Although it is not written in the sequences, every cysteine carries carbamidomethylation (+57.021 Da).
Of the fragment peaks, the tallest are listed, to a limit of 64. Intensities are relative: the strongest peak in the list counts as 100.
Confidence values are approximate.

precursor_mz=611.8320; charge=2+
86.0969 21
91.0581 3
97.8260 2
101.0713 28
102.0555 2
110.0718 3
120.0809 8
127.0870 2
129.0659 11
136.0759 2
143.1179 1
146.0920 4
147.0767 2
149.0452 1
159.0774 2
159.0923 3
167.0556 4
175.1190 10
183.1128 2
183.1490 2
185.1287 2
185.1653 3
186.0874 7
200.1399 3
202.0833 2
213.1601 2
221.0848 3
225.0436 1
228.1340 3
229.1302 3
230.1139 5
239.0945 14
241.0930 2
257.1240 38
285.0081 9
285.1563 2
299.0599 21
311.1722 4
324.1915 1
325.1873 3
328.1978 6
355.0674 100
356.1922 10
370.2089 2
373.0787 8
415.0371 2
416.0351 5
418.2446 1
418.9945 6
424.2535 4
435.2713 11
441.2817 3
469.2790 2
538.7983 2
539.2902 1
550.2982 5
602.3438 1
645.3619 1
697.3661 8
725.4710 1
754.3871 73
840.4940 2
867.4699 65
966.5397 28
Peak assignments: 175.1190 y1 | 435.2713 y3 | 550.2982 y4 | 697.3661 y5 | 754.3871 y6 | 867.4699 y7 | 966.5397 y8 | 129.0659 b2 | 257.1240 b3 | 356.1922 b4 | 469.2790 b5 | 418.2446 y3-NH3 | 538.7983 y9-H2O^2 | 539.2902 y9-NH3^2 | 101.0713 a2 | 229.1302 a3 | 328.1978 a4 | 441.2817 a5 | 185.1653 internal-VL-CO | 186.0874 internal-GQ | 200.1399 internal-QV-CO | 213.1601 internal-VL | 228.1340 internal-QV | 285.1563 internal-GQV | 86.0969 L/I immonium | 120.0809 F immonium
Possible peptides:
#1 AGQVLGFDFIR (prob. 0.99)
Calculated monoisotopic mass: 1221.6506 Da | Precursor error: -0.9 ppm | Intensity explained: 60% | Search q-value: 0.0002 | Order taken from the database: A1-G2, F9-I10

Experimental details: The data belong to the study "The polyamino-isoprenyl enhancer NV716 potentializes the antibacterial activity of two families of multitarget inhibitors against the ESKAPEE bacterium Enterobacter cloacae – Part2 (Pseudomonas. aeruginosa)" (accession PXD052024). organism=Pseudomonas aeruginosa BWHPSA046. Experimental condition: strain: PAO1; material: total cell lysate; extract: streptavidin enrichment of desthiobiotin-clicked proteins. Protease: trypsin. MS instrument: Q Exactive Plus. The peak lists were processed by MaxQuant, which moves fragments of known charge to their 1+ m/z.